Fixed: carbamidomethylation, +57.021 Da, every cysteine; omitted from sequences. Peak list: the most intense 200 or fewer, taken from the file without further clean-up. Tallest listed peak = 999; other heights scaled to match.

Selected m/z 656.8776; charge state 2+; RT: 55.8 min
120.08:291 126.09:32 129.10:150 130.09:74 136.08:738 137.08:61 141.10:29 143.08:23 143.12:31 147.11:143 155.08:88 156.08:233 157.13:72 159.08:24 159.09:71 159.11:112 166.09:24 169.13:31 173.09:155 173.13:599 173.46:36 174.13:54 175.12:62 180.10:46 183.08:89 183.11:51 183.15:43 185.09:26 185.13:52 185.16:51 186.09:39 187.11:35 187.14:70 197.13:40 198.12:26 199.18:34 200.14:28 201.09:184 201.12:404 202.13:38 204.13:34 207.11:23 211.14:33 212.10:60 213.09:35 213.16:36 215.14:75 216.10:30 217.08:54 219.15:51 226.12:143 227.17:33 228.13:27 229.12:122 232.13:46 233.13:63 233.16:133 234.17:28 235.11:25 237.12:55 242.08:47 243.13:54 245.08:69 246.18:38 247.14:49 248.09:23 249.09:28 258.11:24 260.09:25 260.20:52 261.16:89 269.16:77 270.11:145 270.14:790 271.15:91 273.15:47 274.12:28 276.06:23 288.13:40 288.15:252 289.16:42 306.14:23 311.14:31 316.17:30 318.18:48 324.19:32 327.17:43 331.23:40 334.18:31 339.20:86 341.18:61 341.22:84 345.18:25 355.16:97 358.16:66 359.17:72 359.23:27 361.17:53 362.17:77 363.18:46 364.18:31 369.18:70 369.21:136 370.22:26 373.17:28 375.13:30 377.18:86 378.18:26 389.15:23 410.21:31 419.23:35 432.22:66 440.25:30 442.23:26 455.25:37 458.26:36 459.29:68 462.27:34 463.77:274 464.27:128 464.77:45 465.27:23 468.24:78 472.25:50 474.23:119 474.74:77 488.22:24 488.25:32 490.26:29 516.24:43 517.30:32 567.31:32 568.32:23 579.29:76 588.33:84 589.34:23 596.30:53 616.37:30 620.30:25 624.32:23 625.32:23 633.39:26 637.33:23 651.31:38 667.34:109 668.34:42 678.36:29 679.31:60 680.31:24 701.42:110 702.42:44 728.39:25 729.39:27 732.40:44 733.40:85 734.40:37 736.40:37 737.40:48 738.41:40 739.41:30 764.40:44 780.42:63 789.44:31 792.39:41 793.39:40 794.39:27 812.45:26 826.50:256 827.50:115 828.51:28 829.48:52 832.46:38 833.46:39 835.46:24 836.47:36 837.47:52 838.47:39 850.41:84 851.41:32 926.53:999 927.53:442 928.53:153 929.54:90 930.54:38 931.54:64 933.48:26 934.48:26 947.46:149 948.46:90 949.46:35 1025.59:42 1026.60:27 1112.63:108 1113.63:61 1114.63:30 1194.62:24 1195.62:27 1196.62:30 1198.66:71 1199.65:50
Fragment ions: y1 +K 147.11 | y2 +L 260.20 | y3 +A 331.23 | y4 +Q 459.29 | y5 +E 588.33 | y6 +I 701.42 | y7 +Q 829.48 | y8 +P 926.53 | y8^2 463.77 | y9 +V 1025.59 | y10 +S 1112.63 | b2 +SL 201.12 | b3 +S 288.15 | y1-H2O 129.10 | y1-NH3 130.09 | y7-NH3 812.45 | y8-NH3^2 455.25 | b2-H2O 183.11 | b3-H2O 270.14 | b4-H2O 369.21 | a2 173.13 | internal PQI 339.20 | internal IEQA 442.23 | internal PQIE 468.24 | internal PQIEQ 596.30 | internal PQIEQA 667.34 | a2 13C 174.13 | b2 13C 202.13 | b3-H2O 13C 271.15 | b3 13C 289.16 | b4-H2O 13C 370.22 | y8^2 13C 464.27 | y8^2 13C2 464.77 | y8^2 13C3 465.27 | y5 13C 589.34 | internal PQIEQA 13C 668.34 | y6 13C 702.42 | y8 13C 927.53 | y8 13C2 928.53 | y8 13C3 929.54 | y9 13C 1026.60 | y10 13C 1113.63 | y10 13C2 1114.63
Best match: SLSVPQIEQALK - secure
Formula: C58H101N15O19 | Matched intensity: 41% | Measured neutral mass: 1311.741 Da

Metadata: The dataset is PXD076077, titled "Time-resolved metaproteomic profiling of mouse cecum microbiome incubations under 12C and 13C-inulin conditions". Proteolysis was carried out with trypsin. Instrument and fragmentation method: Orbitrap Fusion, HCD.